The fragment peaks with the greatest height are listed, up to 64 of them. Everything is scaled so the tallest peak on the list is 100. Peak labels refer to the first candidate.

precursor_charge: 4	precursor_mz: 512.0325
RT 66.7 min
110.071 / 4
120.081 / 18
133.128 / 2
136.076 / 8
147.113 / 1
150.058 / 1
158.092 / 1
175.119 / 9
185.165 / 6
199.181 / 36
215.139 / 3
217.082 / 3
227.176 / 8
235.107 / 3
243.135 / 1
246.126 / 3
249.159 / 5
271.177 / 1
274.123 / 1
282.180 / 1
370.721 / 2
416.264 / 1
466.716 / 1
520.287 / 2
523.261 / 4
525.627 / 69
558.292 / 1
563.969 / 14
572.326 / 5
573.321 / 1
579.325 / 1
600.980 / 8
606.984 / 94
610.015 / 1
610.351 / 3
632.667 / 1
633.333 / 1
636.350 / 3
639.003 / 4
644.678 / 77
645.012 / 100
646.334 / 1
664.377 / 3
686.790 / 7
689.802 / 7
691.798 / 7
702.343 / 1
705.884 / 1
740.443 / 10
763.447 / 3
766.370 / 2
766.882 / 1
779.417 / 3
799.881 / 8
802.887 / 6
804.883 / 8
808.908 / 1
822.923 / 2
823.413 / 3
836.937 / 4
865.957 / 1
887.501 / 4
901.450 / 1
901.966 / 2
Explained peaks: y1 = 175.119 | y3 = 416.264 | y6 = 740.443 | y6++ = 370.721 | y7 = 887.501 | y9++ = 579.325 | y10++ = 636.350 | y12+++ = 525.627 | y13+++ = 563.969 | y14+++ = 606.984 | y15+++ = 644.678 | b2 = 227.176 | y1-NH3 = 158.092 | y2-NH3 = 271.177 | y11-NH3++ = 705.884 | y12-NH3++ = 779.417 | y13-NH3++ = 836.937 | y14-NH3++ = 901.450 | a2 = 199.181 | internal LE-CO = 215.139 | internal LE = 243.135 | immonium F = 120.081 | y15+++ iso1 = 645.012
Potential peptides:
- LLEDFRNNRFPNLQLR (confidence 99%)
Mods: none
Calculated monoisotopic mass: 2044.0966 Da
Mass error: +2.1 ppm
Share of listed intensity explained: 77%
Residues whose order the peaks leave open: F5-R6, N8-R9, P11-L13, Q14-L15

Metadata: Sampled organism(s): Homo sapiens. Conditions of this sample: extract: whole proteome; method: triplex SILAC (light/medium/heavy), basic reversed-phase fractionation, Q Exactive; silac mix: light DMSO, medium lenalidomide 1 uM, heavy lenalidomide 10 uM; fraction: 03. Protease: trypsin. Fragmentation | HCD.